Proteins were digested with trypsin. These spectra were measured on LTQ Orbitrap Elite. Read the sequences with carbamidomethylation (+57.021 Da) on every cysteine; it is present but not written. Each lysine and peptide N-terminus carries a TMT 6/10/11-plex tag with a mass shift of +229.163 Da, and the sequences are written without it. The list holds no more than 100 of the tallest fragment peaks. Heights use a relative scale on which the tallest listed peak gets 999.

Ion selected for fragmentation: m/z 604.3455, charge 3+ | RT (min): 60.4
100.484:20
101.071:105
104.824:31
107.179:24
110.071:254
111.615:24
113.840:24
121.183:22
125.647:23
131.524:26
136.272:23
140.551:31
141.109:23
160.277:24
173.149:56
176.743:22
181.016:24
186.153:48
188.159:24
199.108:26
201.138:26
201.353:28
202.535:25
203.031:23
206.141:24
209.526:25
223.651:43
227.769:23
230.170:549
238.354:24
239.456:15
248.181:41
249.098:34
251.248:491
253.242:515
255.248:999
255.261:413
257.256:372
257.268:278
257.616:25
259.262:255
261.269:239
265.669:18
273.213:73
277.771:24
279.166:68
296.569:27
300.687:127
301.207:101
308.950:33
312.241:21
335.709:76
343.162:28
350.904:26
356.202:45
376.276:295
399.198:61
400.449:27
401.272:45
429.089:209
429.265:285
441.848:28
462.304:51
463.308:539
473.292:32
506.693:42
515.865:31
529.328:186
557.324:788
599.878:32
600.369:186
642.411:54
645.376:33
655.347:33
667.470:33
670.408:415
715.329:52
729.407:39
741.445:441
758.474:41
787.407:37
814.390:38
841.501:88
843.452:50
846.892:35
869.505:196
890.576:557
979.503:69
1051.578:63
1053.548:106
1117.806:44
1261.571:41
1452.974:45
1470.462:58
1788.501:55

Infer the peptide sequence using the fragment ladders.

The precursor, m/z 604.3455 with charge state 3+, has neutral mass 1810.015 Da.

y series | from C-terminus | start H2O + H+ (19.018):
y1 376.276: +357.258 = K(+229.16)
y2 463.308: +87.032 = S
y3 600.369: +137.061 = H
y4 729.407: +129.038 = E
y5 843.452: +114.045 = N
Subtracting the last y ion from MH+: 967.57 = an unread stretch

From a start of one proton (1.007), the b ions read from the N-terminal end:
b1 301.207: +300.200 = A with the terminal +229.16
b2 429.265: +128.058 = Q
b3 557.324: +128.059 = Q
b4 670.408: +113.084 = L/I
b5 741.445: +71.037 = A
b6 869.505: +128.060 = Q

b 869.505 plus y 843.452 differs from the neutral mass plus two protons by 99.07 = V

The matching peptide is AQQIAQVNEHSK; 1810.010 Da is its calculated mass. Note that the steps do not separate L from I.

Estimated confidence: almost certain
Assigned peaks:
101.071,Q immonium
110.071,H immonium
230.170,intact tag
273.213,a1
300.687,y3++
301.207,b1
343.162,internal VNE
356.202,y4-H2O++
376.276,y1
401.272,a2
429.265,b2
463.308,y2
529.328,a3
557.324,b3
600.369,y3
642.411,a4
670.408,b4
729.407,y4
741.445,b5
843.452,y5
869.505,b6
1053.548,y7-NH3